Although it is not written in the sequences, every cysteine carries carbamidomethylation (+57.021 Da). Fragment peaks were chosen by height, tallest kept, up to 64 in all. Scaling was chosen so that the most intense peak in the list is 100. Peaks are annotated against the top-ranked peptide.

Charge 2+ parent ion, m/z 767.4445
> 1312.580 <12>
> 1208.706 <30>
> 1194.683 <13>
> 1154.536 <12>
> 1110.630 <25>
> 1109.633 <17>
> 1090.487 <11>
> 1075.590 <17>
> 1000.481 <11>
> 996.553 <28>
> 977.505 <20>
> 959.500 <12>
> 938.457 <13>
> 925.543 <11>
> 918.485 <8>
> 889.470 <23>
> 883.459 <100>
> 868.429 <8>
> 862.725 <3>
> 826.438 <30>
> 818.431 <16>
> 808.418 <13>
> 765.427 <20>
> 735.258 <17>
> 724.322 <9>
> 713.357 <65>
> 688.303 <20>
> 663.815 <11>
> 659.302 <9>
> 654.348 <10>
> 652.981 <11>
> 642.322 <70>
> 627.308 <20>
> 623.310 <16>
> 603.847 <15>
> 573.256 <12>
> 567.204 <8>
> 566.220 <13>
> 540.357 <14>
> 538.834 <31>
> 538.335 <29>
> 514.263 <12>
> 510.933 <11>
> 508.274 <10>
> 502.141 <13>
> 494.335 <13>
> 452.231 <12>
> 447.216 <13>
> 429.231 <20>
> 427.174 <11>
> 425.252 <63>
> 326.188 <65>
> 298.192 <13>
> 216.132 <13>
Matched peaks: 642.322 [y(6)] | 713.357 [y(7) +A] | 826.438 [y(8) +I] | 883.459 [y(9) +G] | 996.553 [y(10) +I] | 1109.633 [y(11) +L] | 1208.706 [y(12) +V] | 326.188 [b(2) +[Delta:H(2)C(2)]-WL] | 425.252 [b(3) +V] | 538.335 [b(4) +L] | 808.418 [y(8)-H2O] | 298.192 [a(2)]
Best hit: [Delta:H(2)C(2)]-WLVLIGIAPGSPER
Match probability: 90%
Mods: an acetaldehyde adduct on the N-terminus; Monoisotopic mass: 1532.8715 Da; Mass error: +1.9 ppm; Bond coverage: 7 of 13; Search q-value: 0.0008; Order not shown by the fragments: W1-L2, P9-R14

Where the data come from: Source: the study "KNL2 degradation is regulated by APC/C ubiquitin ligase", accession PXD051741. The sample analysed here came from Arabidopsis thaliana. Experimental condition: extract: IgG bead affinity purification, in-gel tryptic digest. Proteolysis: trypsin. Instrument = maXis.